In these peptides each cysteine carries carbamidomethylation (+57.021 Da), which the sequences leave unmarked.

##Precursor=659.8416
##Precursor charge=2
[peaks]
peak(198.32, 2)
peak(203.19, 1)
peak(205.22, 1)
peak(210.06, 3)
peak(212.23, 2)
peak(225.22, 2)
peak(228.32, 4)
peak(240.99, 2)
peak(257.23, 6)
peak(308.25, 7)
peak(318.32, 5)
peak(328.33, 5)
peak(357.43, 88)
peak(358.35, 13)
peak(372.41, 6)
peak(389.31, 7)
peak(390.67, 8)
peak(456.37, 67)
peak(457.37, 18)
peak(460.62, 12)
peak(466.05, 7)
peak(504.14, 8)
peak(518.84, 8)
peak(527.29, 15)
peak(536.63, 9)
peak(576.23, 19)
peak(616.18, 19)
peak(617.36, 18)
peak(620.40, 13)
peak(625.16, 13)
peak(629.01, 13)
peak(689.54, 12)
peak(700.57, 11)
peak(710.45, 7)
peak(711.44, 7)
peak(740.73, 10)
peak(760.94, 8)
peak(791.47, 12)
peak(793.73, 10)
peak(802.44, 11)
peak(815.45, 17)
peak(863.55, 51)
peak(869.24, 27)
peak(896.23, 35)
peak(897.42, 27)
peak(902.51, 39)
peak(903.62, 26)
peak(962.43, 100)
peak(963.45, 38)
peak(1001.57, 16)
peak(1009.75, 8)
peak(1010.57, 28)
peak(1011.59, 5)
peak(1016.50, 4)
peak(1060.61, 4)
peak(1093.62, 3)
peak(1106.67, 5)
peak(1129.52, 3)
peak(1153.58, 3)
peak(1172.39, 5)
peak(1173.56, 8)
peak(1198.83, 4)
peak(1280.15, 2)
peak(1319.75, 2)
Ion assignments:
| m/z | ion |
|---|---|
| 318.32 | b3 |
| 357.43 | y3 |
| 358.35 | y3 isotope |
| 389.31 | a4 |
| 456.37 | y4 |
| 457.37 | y4 isotope |
| 504.14 | b5 |
| 700.57 | y6 |
| 815.45 | y7 |
| 863.55 | b8 |
| 902.51 | y8 |
| 903.62 | y8 isotope |
| 962.43 | b9 |
| 963.45 | b9 isotope |
| 1001.57 | y9 |
Peptide: ADMVSDMLVPLK
Probability correct: 99%
Mods: none | Formula: C57H99N13O18S2 | Calculated mass: 1317.6672 Da | Bond coverage: 6 of 11 | Protein's organism: Mus musculus | Precursor neutral mass: 1317.669 Da

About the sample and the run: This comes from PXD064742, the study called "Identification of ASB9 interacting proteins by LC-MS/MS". Source organism: Mus musculus. Conditions of this sample: material: testis lysate; treatment: immunoprecipitation with anti-ASB9 antibody; extract: ASB9 immunoprecipitate, in-gel digest. Digestion of the proteins employed trypsin. Instrument | LTQ Orbitrap Velos. Fragment masses are of low resolution, good to about 0.5 m/z.